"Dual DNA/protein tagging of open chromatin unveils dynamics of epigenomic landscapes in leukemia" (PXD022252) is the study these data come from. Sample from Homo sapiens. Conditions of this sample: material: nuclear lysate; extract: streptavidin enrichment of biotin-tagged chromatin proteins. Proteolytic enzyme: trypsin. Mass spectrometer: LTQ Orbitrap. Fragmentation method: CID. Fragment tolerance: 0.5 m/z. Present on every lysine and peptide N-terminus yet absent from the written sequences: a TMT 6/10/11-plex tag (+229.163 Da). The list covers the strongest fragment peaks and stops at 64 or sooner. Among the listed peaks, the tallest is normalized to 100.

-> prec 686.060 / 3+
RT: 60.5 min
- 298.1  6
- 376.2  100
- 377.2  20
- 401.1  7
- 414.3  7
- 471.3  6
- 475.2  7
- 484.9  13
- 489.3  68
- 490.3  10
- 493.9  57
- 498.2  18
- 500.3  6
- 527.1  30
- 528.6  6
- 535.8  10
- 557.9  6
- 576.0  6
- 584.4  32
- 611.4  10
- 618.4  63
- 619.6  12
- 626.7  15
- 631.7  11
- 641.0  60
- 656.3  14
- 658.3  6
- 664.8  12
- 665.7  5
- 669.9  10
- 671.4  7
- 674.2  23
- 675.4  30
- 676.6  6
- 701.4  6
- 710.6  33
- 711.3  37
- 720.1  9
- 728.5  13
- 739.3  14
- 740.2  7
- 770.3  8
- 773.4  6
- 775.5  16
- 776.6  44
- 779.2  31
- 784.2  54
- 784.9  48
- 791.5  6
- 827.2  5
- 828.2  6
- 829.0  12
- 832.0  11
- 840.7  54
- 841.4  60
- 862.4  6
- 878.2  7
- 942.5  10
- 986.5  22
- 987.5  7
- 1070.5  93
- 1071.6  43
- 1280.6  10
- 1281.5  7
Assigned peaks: y1 376.2, y1 13C 377.2, b2 414.3, y2-18 471.3, y7-18^2 484.9, y2 489.3, y2 13C 490.3, y7^2 493.9, b8^2 535.8, y8^2 557.9, b9^2 584.4, y3 618.4, b10-18^2 631.7, b10^2 641.0, b4 656.3, y4-18 671.4, b11-18^2 675.4, b12^2 720.1, b5 770.3, b13-18^2 775.5, y5 776.6, b13^2 784.2, b14-18^2 832.0, b14^2 841.4, b7 942.5, y7 986.5, y7 13C 987.5, b8 1070.5, b8 13C 1071.6, b10 1280.6, b10 13C 1281.5
Interpretation: IAIENGDQPLSAELK
Estimated probability: 0.99
Modified residues: only the fixed ones | Formula: C85[13C]8H156N20[15N]2O29 | Calculated mass: 2055.1618 Da | Intensity explained: 66% | Bond coverage: 10 of 14 | Organism: Homo sapiens | Observed mass: 2055.158 Da